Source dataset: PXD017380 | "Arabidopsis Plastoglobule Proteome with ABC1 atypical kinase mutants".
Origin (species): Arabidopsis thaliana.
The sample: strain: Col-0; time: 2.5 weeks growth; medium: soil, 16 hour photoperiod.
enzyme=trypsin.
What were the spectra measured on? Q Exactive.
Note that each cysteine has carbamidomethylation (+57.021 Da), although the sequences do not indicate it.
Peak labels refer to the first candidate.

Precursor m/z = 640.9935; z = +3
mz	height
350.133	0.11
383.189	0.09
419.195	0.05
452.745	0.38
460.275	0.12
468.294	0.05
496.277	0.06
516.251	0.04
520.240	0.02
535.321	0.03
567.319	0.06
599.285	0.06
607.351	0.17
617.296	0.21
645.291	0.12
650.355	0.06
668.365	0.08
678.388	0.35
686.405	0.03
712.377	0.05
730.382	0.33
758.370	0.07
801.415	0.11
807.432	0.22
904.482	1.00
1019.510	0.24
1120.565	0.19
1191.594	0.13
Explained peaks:
y8: 904.482
y8^2: 452.745
y6: 678.388
b7: 730.382
y9: 1019.510
y7: 807.432
b6: 617.296
y10: 1120.565
y5: 607.351
y11: 1191.594
internal PEAFAE: 645.291
y4: 460.275
b8: 801.415
b3: 350.133
b6-H2O: 599.285
internal EAFA: 419.195
b7-H2O: 712.377
internal PEAFA: 516.251
Top hit: SFDPLGLATDPEAFAELK (confidence 0.99)
Modified residues: none | Chemical formula: C88H133N19O29 | Theoretical neutral mass: 1919.9517 Da | Matched intensity: 88% | Measured neutral mass: 1919.959 Da | Order taken from the database: S1-D3, P4-G6, A15-K18